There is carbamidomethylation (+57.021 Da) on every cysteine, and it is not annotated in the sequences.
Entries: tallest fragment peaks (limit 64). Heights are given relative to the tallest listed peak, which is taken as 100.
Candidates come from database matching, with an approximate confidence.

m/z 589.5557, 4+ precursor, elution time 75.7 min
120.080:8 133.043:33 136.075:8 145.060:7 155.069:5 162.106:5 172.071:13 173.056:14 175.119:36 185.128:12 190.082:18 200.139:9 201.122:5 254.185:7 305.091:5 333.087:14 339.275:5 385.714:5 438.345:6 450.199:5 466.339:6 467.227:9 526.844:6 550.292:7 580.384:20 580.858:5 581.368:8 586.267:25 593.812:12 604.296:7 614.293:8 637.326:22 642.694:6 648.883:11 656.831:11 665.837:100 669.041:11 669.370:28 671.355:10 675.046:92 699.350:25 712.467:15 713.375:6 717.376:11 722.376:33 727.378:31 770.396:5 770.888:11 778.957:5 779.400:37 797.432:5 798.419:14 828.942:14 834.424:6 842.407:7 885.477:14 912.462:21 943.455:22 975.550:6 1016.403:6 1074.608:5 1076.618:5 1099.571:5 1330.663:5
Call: DGCPK(me2)IVNLGSSK(me2)TDLFYER
Confidence: 90%
Chemical formula: C104H167N27O33S | Share of listed intensity explained: 76% | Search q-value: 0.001 | Protein match: PHD finger-like domain-containing protein 5A (Phf5a, P83870) | Residues: 83-102
Matched peaks: 175.119 [y1 +R] | 467.227 [y3 +YE] | 614.293 [y4 +F] | 727.378 [y5 +L] | 842.407 [y6 +D] | 943.455 [y7 +T] | 1099.571 [y8 +K(me2)] | 550.292 [y8++] | 593.812 [y9++ +S] | 637.326 [y10++ +S] | 1330.663 [y11 +G] | 665.837 [y11++] | 722.376 [y12++ +L] | 779.400 [y13++ +N] | 828.942 [y14++ +V] | 885.477 [y15++ +I] | 642.694 [y16+++ +K(me2)] | 675.046 [y17+++ +P] | 173.056 [b2 +DG] | 333.087 [b3 +C] | 586.267 [b5 +PK(me2)] | 699.350 [b6 +I] | 798.419 [b7 +V] | 912.462 [b8 +N] | 450.199 [y3-NH3] | 656.831 [y11-H2O++] | 713.375 [y12-H2O++] | 770.396 [y13-H2O++] | 770.888 [y13-NH3++] | 145.060 [a2] | 305.091 [a3] | 671.355 [a6] | 254.185 [internal-PK(me2)] | 466.339 [internal-PK(me2)IV] | 580.384 [internal-PK(me2)IVN] | 120.080 [imm F] | 133.043 [imm C(cam)] | 136.075 [imm Y]

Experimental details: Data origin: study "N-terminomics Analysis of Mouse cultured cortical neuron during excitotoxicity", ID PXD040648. The sample comes from Mus musculus. Sample conditions: strain: C57BL/6; material: primary cortical neurons (embryonic, 7 days in vitro); medium: neurobasal medium with B27; extract: N-terminal peptide enrichment (TAILS); fraction: fraction 1. Proteins were proteolysed with trypsin. The fragmentation method was HCD, and the measurements were made on LTQ Orbitrap.